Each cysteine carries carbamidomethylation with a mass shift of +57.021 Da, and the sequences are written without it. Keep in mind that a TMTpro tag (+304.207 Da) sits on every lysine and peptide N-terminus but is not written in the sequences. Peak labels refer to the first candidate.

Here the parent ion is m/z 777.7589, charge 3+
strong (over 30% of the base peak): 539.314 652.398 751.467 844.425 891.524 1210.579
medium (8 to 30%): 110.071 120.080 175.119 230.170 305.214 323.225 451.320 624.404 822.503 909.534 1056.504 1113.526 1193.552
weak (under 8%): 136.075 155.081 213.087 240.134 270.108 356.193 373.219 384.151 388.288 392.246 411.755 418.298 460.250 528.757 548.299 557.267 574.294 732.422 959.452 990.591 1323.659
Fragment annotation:
120.080	F immonium
155.081	internal-PG
175.119	y1+
213.087	internal-PD
270.108	internal-GPD
305.214	intact tag
356.193	y3-NH3+
373.219	y3+
384.151	internal-PDGN
392.246	b1+
460.250	y4+
528.757	y10++
539.314	b2+
557.267	y11++
574.294	y5+
624.404	a3+
652.398	b3+
751.467	b4+
822.503	b5+
844.425	y8+
891.524	b6-H2O+
909.534	b6+
959.452	y9+
990.591	b7-H2O+
1056.504	y10+
1113.526	y11+
1193.552	y12-NH3+
1210.579	y12+
1323.659	y13+
Proposed peptide: SFLVASVLPGPDGNVNSPTR
Estimated confidence: firm, 99%
Modified residues: only the fixed ones; Elemental formula: C97[13C]7H168N26[15N]2O32; Error: -0.3 ppm; Intensity explained: 86%; Protein: Pogo transposable element with ZNF domain (Pogz, Q8BZH4); Location: 1318-1337; Protein's organism: Mus musculus; Neutral mass: 2330.255 Da; Residues the ladder does not order: G13-V15, P18-T19

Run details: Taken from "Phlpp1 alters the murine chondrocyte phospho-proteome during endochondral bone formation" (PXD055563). Derived from Mus musculus. Sample details: material: chondrocytes; extract: total protein (unenriched); fraction: 05. Digested with trypsin. Acquisition instrument: Orbitrap Fusion Lumos.